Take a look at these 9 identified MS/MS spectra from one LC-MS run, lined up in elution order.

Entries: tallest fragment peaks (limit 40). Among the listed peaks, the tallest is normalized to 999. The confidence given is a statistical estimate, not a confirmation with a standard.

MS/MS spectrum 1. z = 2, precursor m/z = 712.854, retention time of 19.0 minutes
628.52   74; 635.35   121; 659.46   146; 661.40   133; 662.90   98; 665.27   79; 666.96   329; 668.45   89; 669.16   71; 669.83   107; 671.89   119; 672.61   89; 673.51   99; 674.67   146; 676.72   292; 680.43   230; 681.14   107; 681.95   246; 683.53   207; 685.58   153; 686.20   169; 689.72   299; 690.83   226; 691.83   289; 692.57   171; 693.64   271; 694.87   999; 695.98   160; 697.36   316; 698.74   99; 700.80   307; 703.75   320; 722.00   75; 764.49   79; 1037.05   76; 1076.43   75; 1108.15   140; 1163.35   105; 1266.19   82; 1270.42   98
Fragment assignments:
y6+ 635.35
y7+ +E 764.49
b5+ 661.40
b9+ 1076.43
prec-H2O++ 703.75
Proposed peptides:
1. [TMT6plex]-SAAAMESAQSSR	90%
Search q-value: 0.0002
Protein's organism: Homo sapiens

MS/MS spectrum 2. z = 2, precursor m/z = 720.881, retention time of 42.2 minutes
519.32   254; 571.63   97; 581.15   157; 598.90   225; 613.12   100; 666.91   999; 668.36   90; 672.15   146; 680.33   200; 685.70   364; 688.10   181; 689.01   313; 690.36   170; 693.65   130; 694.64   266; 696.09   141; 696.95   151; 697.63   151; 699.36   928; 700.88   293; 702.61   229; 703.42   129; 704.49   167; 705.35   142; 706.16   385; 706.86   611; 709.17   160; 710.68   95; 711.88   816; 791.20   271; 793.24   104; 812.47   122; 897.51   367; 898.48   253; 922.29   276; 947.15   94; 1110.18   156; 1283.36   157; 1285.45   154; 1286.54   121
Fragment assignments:
y5+ 519.32
y9+ 947.15
b4+ 680.33
b5+ +I 793.24
b6+ +E 922.29
prec-H2O++ 711.88
Proposed peptides:
1. [TMT6plex]-TYGEIEGTVSR	90%
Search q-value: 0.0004
Protein's organism: Homo sapiens

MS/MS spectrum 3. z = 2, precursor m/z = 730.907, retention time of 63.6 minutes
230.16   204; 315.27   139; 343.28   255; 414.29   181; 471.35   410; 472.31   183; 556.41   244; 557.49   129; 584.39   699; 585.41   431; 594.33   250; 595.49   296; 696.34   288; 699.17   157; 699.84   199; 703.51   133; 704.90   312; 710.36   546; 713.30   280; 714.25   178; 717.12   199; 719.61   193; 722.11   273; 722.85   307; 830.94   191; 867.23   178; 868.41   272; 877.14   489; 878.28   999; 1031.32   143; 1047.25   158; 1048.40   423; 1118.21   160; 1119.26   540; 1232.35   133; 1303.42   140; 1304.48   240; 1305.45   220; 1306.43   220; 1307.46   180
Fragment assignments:
y4+ 594.33
b1+ +[TMT6plex]-L 343.28
b2+ +A 414.29
b3+ +G 471.35
b4+ +L 584.39
a1+ 315.27
a4+ 556.41
prec-H2O++ 722.11
prec-NH3++ 722.85
Proposed peptides:
1. [TMT6plex]-LAGLPGEYQQR	99%
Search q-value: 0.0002
Protein's organism: Homo sapiens

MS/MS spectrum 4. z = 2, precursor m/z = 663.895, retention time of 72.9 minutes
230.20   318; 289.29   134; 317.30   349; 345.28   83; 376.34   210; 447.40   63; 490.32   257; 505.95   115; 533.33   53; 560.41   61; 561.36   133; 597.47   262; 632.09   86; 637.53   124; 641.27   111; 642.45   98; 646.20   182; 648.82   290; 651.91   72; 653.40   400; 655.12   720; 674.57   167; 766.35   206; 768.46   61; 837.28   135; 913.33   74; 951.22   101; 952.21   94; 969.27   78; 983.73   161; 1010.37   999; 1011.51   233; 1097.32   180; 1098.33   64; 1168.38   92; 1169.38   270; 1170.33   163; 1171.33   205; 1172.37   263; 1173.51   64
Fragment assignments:
y1+ +K[TMT6plex] 376.34
y2+ +N 490.32
y3+ +Y 653.40
y4+ +L 766.35
y5+ +F 913.33
y6+ +P 1010.37
y6++ 505.95
b1+ +[TMT6plex]-S 317.30
b3+ +PF 561.36
b4+ +L 674.57
b5+ +Y 837.28
a1+ 289.29
a3+ 533.33
prec-H2O++ 655.12
y6+ isotope 1011.51
Proposed peptides:
1. [TMT6plex]-SPFLYNK[TMT6plex]	99%
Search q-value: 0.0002
Protein's organism: Homo sapiens

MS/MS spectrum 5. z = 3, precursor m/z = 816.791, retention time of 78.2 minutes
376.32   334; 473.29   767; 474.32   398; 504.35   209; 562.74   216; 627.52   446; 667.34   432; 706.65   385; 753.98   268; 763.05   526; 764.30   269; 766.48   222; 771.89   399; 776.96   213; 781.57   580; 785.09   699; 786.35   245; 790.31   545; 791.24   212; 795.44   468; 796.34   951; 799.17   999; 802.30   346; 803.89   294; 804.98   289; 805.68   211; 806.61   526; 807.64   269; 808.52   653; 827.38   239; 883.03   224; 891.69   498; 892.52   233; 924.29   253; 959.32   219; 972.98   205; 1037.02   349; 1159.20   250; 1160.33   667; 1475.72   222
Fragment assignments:
y1+ +K[TMT6plex] 376.32
y2+ +Q 504.35
y3+ +Y 667.34
y4+ +E 796.34
y5+ +Q 924.29
b7++ 562.74
b10++ +EGT 706.65
b11++ +L 763.05
b12++ +Q 827.38
b13++ +E 891.69
b14++ +Y 972.98
b15++ +Q 1037.02
b11-H2O++ 753.98
b8++ or b3+ 627.52
y14-H2O++ or y14-NH3++ 959.32
Proposed peptides:
1. [TMT6plex]-RQLQQLQEGTLQEYQK[TMT6plex]	99%
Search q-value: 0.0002
Protein's organism: Homo sapiens

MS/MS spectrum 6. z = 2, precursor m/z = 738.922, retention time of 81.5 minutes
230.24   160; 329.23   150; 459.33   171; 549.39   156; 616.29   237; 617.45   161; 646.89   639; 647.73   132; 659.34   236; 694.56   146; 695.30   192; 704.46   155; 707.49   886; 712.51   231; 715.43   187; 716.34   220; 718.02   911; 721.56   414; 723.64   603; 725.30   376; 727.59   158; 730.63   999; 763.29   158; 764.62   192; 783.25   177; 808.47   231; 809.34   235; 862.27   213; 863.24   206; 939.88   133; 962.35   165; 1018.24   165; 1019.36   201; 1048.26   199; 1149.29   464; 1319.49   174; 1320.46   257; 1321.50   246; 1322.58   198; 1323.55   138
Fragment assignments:
b1+ +[TMT6plex]-V 329.23
b4+ +TGE 616.29
b5+ +V 715.43
b6+ +F 862.27
y4+ or a3+ 459.33
Proposed peptides:
1. [TMT6plex]-VTGEVFVGAVNR	90%
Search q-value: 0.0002
Protein's organism: Homo sapiens

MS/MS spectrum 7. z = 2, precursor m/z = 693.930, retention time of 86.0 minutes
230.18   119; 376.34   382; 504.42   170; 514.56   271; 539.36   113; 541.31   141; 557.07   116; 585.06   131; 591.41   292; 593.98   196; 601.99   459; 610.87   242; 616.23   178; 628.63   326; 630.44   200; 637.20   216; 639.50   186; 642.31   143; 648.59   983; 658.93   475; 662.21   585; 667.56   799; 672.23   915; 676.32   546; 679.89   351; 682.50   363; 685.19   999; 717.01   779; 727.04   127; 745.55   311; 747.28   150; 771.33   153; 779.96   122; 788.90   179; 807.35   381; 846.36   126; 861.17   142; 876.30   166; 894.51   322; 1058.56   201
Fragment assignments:
y5+ 616.23
y6+ +E 745.55
y7+ +T 846.36
y9+ +LV 1058.56
b3+ +[TMT6plex]-VLV 541.31
b4+ +T 642.31
b5+ +E 771.33
prec-H2O++ 685.19
Proposed peptides:
1. [TMT6plex]-VLVTETQVIR	90%
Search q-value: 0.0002
Protein's organism: Homo sapiens

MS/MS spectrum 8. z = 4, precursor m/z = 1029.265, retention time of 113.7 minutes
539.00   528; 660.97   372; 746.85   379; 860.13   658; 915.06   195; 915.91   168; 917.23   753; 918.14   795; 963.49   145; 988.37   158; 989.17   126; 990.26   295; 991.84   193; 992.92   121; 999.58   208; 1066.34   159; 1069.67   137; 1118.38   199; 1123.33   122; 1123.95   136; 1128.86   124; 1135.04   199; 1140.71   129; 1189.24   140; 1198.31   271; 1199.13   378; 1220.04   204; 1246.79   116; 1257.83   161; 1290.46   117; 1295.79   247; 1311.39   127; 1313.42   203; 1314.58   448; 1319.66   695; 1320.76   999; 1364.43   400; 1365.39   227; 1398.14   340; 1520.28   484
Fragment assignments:
y4+ 963.49
y5++ +L 539.00
y7+ +ED 1320.76
y7++ 660.97
y9++ +GD 746.85
y13++ 988.37
y15++ +GV 1066.34
y20+++ 999.58
y26+++ 1220.04
y27+++ +I 1257.83
b8+ 1118.38
b10+ +MD 1364.43
b13++ +NK[TMT6plex]F 991.84
b19++ 1311.39
b21++ +GD 1398.14
b6+ or y11++ 860.13
b18++ or b27+++ 1246.79
b10+ isotope 1365.39
Proposed peptides:
1. [TMT6plex]-NIC[Carbamidomethyl]EGGEEMDNK[TMT6plex]FGVEQPEGDEDLTK[TMT6plex]EK[TMT6plex]	99%
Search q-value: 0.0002
Protein's organism: Homo sapiens

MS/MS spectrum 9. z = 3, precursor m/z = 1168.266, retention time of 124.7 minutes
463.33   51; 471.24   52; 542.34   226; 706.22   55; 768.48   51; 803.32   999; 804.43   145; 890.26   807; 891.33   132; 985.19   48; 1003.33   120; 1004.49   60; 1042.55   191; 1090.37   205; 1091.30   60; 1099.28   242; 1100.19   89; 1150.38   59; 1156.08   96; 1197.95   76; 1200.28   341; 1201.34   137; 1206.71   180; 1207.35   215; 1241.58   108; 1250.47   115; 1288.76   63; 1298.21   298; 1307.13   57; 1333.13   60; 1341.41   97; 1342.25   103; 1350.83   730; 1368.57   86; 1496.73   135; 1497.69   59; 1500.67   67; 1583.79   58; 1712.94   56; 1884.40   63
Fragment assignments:
y2+ +SK[TMT6plex] 463.33
y5+ +GGE 706.22
y6+ +P 803.32
y7+ +S 890.26
y8+ +L 1003.33
y9+ +S 1090.37
b3+ +[TMT6plex]-AGL 471.24
b4+ +A 542.34
b6+ +PE 768.48
b9+ +TTE 1099.28
b10+ +T 1200.28
b12+ +PA 1368.57
b14+ +GA 1496.73
b15+ +S 1583.79
b20++ 1042.55
b22++ +TD 1150.38
b23++ +L 1207.35
b24++ +S 1250.47
b25++ +L 1307.13
b26++ +S 1350.83
y8-H2O+ 985.19
b23-H2O++ 1197.95
b24-H2O++ 1241.58
b25-H2O++ 1298.21
b26-H2O++ 1341.41
y6+ isotope 804.43
y7+ isotope 891.33
y8+ isotope 1004.49
y9+ isotope 1091.30
b9+ isotope 1100.19
b10+ isotope 1201.34
b14+ isotope 1497.69
Proposed peptides:
1. [TMT6plex]-AGLAPETTETPAGASETAQATDLSLSPGGESK[TMT6plex]	90%
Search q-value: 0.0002
Protein's organism: Homo sapiens

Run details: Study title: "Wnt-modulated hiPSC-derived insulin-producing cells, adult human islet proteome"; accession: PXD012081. The biological material was derived from Homo sapiens. Digestion was done with trypsin. Setup: Orbitrap Fusion, CID. MS2 resolution: low (0.5 m/z tolerance).